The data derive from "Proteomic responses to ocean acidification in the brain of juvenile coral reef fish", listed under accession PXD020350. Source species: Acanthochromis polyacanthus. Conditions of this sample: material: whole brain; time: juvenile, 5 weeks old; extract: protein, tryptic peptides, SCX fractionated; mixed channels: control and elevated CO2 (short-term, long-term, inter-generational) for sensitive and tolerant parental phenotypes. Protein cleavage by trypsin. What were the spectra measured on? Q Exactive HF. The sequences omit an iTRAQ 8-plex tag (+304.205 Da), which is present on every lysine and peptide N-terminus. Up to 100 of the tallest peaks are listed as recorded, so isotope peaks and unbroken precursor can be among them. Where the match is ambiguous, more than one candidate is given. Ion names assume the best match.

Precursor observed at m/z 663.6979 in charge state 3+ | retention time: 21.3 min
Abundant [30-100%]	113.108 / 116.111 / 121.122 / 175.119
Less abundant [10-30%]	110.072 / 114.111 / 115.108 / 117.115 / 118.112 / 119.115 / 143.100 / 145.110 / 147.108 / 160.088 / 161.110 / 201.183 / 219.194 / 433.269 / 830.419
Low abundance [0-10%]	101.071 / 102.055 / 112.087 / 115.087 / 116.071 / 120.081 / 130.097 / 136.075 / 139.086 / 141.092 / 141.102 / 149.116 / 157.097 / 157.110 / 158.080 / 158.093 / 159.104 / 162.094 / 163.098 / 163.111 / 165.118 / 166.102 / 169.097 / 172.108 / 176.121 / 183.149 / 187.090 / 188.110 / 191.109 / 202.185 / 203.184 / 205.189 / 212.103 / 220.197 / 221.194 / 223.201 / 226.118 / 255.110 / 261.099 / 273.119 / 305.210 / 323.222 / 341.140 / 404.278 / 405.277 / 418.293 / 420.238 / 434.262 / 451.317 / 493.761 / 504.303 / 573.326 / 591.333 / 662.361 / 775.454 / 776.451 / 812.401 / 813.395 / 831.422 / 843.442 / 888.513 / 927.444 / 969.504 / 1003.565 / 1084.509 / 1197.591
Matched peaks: 175.119 y_1, 830.419 y_7, 493.761 y_8++, 433.269 b_1, 504.303 b_2, 591.333 b_3, 775.454 b_5, 1003.565 b_7, 158.093 y_1-NH3, 273.119 y_2-NH3, 812.401 y_7-H2O, 969.504 y_8-NH3, 1084.509 y_9-NH3, 1197.591 y_10-NH3, 573.326 b_3-H2O, 101.071 immonium Q, 112.087 immonium R-NH3, 305.210 tag ion, 113.108 tag reporter, 114.111 tag reporter, 115.108 tag reporter, 116.111 tag reporter, 117.115 tag reporter, 118.112 tag reporter, 119.115 tag reporter, 121.122 tag reporter, 176.121 y_1 13C, 776.451 b_5 13C, 831.422 y_7 13C
Top candidate: QASALIDRPAPQFDR (almost certain)
Chemical formula: C80[13C]7H141N26[15N]O26 | Calculated monoisotopic mass: 1988.0746 Da | Cleavages seen: 7 of 14 | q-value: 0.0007 | Precursor neutral mass: 1988.072 Da | Order not shown by the fragments: A4-L5, I6-D7, P9-D14